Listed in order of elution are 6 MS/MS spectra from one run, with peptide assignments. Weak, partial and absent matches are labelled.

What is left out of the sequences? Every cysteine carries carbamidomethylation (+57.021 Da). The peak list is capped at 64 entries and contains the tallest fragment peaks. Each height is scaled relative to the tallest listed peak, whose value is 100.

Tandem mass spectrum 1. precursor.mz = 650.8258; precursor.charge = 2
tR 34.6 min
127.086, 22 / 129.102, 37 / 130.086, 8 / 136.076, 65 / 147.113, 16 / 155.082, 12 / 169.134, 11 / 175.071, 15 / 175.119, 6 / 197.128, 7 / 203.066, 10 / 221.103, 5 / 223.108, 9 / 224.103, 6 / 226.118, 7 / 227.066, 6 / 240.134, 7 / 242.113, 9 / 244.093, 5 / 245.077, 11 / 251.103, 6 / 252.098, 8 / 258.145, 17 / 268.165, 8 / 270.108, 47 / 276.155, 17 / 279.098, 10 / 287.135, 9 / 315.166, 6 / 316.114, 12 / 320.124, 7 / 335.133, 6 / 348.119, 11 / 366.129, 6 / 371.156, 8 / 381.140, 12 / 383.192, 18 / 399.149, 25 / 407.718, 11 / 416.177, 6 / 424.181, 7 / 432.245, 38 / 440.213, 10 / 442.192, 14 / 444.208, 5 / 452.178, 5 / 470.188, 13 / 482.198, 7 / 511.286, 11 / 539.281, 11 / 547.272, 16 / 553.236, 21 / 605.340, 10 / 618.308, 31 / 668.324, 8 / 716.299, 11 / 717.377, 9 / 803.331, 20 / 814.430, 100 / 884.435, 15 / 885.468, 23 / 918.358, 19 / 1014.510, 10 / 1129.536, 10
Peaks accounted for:
y1	147.113
y2	276.155
y4	432.245
y5	547.272
y6	618.308
y7	717.377
y8	814.430
y8(2+)	407.718
y9	885.468
y10	1014.510
y11	1129.536
b2	287.135
b3	416.177
y1-18	129.102
y1-17	130.086
y2-18	258.145
b2-17	270.108
b3-17	399.149
b4-17	470.188
int PV-28	169.134
int PV	197.128
int DE-18	227.066
int ADG	244.093
int DE	245.077
int APV	268.165
int DEA	316.114
int PVAD	383.192
int PVADG	440.213
int PVADGV	539.281
Putative IDs:
  (carb)-KDEAPVADGVEK (99%)

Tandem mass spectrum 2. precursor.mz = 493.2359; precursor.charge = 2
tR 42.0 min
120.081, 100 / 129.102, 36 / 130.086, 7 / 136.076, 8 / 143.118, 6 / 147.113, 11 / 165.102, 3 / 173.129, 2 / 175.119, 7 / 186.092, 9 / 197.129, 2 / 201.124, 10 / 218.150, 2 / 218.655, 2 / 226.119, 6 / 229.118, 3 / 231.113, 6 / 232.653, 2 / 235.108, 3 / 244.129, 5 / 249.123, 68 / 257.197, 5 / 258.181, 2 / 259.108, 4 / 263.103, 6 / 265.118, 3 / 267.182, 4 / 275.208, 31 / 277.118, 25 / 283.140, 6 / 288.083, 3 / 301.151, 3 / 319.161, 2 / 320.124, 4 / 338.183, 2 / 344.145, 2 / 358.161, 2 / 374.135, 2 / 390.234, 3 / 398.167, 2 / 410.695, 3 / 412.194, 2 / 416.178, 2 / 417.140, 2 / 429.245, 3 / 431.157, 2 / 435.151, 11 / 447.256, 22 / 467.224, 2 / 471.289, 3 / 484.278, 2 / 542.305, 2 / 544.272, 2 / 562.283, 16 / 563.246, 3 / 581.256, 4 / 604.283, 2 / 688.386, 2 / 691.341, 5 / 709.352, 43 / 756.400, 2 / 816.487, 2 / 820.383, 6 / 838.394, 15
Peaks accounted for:
y1	147.113
y2	275.208
y3	390.234
y4	447.256
y5	562.283
y6	709.352
y7	838.394
b2	277.118
y1-18	129.102
y1-17	130.086
y2-18	257.197
y2-17	258.181
y4-18	429.245
y5-18	544.272
y6-18	691.341
y7-18	820.383
y7-18(2+)	410.695
b2-18	259.108
a2	249.123
int FD-28	235.108
int DK	244.129
int FD	263.103
int DGD	288.083
int GDK	301.151
int FDG	320.124
int DGDK	416.178
int FDGD	435.151
imm. F	120.081
Putative IDs:
  FQ(deam)FDGDKK (99%)

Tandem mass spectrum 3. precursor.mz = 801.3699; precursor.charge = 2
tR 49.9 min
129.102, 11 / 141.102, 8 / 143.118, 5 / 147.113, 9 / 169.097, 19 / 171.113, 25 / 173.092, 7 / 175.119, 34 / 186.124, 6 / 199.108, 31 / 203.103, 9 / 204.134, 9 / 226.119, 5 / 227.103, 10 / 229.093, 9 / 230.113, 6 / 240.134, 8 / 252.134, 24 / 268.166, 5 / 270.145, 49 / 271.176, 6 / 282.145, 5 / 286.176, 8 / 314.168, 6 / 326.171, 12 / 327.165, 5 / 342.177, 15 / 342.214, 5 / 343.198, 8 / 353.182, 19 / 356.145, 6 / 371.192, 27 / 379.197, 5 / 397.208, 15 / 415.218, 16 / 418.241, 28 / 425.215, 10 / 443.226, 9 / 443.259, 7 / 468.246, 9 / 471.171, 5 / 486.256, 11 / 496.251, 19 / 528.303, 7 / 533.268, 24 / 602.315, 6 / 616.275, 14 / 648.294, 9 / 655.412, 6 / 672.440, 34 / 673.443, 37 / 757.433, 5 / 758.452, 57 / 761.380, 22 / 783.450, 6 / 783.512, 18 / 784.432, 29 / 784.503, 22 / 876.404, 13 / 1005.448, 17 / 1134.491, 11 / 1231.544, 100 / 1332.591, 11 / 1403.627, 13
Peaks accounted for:
y1	175.119
y4	418.241
y5	533.268
y6	648.294
y7	761.380
y8	876.404
y9	1005.448
y10	1134.491
y11	1231.544
y11(2+)	616.275
y12	1332.591
y13	1403.627
b2	199.108
b3	270.145
b4	371.192
b5	468.246
b3-18	252.134
b4-18	353.182
a2	171.113
a4	343.198
int PA-28	141.102
int PA	169.097
int AT	173.092
int PE	227.103
int PEE	356.145
int PEED	471.171
Putative IDs:
  TPATPEEDLDDATAR (99%)

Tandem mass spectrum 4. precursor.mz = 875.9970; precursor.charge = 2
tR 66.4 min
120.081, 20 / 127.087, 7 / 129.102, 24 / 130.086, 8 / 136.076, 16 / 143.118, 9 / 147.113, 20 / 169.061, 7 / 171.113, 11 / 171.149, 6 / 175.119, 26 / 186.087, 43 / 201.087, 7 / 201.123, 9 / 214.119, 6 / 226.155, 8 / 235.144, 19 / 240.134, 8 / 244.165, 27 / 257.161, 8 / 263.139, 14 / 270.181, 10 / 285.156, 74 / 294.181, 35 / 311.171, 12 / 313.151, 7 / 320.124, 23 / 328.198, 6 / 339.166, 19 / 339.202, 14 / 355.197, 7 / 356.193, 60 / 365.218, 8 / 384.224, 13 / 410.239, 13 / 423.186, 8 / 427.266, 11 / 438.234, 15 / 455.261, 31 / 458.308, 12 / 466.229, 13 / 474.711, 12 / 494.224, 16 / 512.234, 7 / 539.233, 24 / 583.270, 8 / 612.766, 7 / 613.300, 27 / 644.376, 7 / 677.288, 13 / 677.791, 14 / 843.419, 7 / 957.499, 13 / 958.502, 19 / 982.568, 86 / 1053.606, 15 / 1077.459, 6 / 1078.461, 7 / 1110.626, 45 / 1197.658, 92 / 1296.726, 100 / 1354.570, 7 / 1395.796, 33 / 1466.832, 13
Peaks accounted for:
y1	175.119
y4	458.308
y6	644.376
y9	982.568
y10	1053.606
y11	1110.626
y12	1197.658
y13	1296.726
y14	1395.796
y15	1466.832
b2	186.087
b3	285.156
b4	356.193
b5	455.261
y3-17	328.198
b2-17	169.061
b4-17	339.166
b5-17	438.234
a3	257.161
a5	427.266
int VA-28	143.118
int VA	171.113
int NV	214.119
int VAV	270.181
int SGAP	313.151
int PLQ	339.202
int NVAV	384.224
int APLQ	410.239
Putative IDs:
  ANVAVVSGAPLQGQ(deam)LVAR (95%)

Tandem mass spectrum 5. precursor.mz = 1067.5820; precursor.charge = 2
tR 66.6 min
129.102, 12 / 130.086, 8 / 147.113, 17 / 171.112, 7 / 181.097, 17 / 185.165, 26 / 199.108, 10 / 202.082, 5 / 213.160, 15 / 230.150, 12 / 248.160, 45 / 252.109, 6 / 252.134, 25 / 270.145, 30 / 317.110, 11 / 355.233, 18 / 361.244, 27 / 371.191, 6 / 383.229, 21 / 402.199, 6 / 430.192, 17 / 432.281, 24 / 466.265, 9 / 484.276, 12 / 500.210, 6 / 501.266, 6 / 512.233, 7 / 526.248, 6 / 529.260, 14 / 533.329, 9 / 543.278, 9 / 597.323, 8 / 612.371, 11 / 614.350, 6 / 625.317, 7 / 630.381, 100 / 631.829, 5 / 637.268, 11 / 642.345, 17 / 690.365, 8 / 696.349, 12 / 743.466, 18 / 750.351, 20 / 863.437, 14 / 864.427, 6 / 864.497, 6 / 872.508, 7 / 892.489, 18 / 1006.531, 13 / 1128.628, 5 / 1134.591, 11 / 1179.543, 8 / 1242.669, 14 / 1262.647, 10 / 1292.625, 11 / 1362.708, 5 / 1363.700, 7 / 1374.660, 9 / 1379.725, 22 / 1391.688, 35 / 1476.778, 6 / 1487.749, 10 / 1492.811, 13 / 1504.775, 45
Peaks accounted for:
y1	147.113
y2	248.160
y3	361.244
y4	432.281
y5	533.329
y6	630.381
y7	743.466
y8	872.508
y10	1128.628
y11	1242.669
y12	1379.725
y12(2+)	690.365
y13	1492.811
b2	213.160
b5	529.260
b6	642.345
b8	892.489
b9	1006.531
b10	1134.591
b11	1262.647
b11(2+)	631.829
b12	1391.688
b12(2+)	696.349
b13	1504.775
y1-18	129.102
y1-17	130.086
y2-18	230.150
y6-18	612.371
y12-17	1362.708
b5-17	512.233
b6-17	625.317
b12-17	1374.660
b13-17	1487.749
a2	185.165
a5	501.266
a6	614.350
a8	864.497
a12	1363.700
a13	1476.778
int PT-28	171.112
int PT-18	181.097
int PT	199.108
int HN	252.109
int PTA-18	252.134
int PTA	270.145
int SN(deam)N	317.110
int QEL	371.191
int LPTA	383.229
int SN(deam)NI	430.192
int PTALT	484.276
int NQQE	500.210
Putative IDs:
  LVSN(deam)NILHNQQELPTALTK (70%)
  LVSNN(deam)ILHNQQELPTALTK (30%)
Positional isomers that this scan does not fully resolve.

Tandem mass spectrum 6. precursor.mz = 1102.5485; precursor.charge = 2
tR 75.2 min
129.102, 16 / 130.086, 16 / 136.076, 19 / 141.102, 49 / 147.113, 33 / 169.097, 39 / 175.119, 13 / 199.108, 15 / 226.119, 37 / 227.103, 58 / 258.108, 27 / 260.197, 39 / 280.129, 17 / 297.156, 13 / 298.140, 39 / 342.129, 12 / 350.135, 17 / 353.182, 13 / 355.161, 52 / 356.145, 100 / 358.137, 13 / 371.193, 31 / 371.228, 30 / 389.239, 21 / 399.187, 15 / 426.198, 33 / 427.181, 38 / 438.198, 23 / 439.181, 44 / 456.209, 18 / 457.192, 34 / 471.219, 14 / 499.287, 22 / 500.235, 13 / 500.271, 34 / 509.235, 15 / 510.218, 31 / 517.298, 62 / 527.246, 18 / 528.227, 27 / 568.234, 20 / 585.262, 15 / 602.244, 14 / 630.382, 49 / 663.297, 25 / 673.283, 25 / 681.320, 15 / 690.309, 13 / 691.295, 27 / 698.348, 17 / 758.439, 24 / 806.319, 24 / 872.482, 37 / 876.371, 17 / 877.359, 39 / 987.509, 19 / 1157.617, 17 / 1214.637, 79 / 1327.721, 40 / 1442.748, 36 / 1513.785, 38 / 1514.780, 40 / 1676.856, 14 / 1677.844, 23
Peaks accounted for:
y1	147.113
y2	260.197
y3	389.239
y4	517.298
y5	630.382
y6	758.439
y7	872.482
y8	987.509
y10	1157.617
y11	1214.637
y12	1327.721
y13	1442.748
y14	1513.785
y15	1676.856
b2	169.097
b3	297.156
b4	426.198
b5	527.246
b6	690.309
b8	876.371
y1-18	129.102
y1-17	130.086
y3-18	371.228
y4-18	499.287
y4-17	500.271
b3-17	280.129
b5-18	509.235
b5-17	510.218
b6-17	673.283
a2	141.102
int PQ	226.119
int QE	258.108
int YAD	350.135
int IQE-18	353.182
int PQE	355.161
int DNQ	358.137
int IQE	371.193
int PQET	456.209
int LDNQ	471.219
imm. Y	136.076
y14+i	1514.780
Putative IDs:
  APQETYADIGGLDNQIQEIK picked at isotope +1 (75%)
  APQ(deam)ETYADIGGLDNQIQEIK (15%)
The 1 Da shift has two readings: isotope or deamidation.

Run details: The biological source of the sample is Homo sapiens. Conditions of this sample: clinical group: histologically normal; time: fetal; material: brain; extract: basic reversed-phase peptide fractionation; method: basic reversed-phase fractionation, LTQ Orbitrap Elite; fraction: 18. The protease used was trypsin. Fragmentation was done with HCD.